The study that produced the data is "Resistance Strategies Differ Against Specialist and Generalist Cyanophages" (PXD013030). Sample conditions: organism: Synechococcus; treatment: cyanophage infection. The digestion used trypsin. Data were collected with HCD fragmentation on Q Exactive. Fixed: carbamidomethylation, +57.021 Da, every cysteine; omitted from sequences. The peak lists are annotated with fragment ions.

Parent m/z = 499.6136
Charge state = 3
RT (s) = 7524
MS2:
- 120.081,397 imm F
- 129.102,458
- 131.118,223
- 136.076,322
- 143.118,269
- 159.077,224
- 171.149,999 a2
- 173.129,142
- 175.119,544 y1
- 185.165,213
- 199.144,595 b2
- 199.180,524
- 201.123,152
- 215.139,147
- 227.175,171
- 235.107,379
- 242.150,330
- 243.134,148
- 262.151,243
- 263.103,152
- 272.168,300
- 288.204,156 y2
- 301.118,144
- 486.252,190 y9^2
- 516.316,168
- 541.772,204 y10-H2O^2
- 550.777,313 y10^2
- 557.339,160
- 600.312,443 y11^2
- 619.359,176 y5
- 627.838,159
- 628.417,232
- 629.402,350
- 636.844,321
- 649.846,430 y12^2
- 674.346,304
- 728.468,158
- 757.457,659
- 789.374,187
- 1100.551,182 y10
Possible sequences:
- VVVVEGASHFSPIR, almost certain
Monoisotopic mass: 1495.8147 Da | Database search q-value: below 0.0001